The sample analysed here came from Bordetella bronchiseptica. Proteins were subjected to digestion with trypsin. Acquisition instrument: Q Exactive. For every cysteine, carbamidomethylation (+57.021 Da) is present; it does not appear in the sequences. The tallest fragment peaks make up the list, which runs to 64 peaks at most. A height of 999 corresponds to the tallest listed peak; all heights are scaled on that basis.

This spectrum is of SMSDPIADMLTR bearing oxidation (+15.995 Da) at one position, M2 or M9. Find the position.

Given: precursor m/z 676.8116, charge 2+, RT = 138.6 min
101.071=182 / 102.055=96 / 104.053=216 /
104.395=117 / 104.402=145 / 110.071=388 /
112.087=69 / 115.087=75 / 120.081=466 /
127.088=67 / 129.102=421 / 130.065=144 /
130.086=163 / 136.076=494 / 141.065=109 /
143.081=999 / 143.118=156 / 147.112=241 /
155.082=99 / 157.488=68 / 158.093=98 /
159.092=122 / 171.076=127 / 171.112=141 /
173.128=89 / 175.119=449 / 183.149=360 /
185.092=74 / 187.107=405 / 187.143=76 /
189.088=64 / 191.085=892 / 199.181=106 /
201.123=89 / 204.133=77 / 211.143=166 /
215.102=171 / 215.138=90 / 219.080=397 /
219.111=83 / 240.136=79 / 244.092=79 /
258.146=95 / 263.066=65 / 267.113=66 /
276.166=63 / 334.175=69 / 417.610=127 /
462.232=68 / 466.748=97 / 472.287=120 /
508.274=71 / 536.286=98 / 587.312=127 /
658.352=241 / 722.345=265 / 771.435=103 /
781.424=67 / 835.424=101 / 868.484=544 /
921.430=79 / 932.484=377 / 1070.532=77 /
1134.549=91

The modified site is M9, giving SMSDPIADM[Oxidation]LTR. Judged by b2 at 219.080, y6 at 722.345 and y8 at 932.484, the fit is to M9 and not to M2.

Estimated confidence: firm, 99%
Fragment matches:
- 175.119: y1
- 276.166: y2
- 536.286: y4
- 722.345: y6
- 835.424: y7
- 932.484: y8
- 466.748: y8++
- 1134.549: y10
- 219.080: b2
- 158.093: y1-NH3
- 472.287: y4-CH4SO
- 587.312: y5-CH4SO
- 658.352: y6-CH4SO
- 771.435: y7-CH4SO
- 868.484: y8-CH4SO
- 191.085: a2
- 104.053: imm(M)
- 112.087: imm(R-NH3)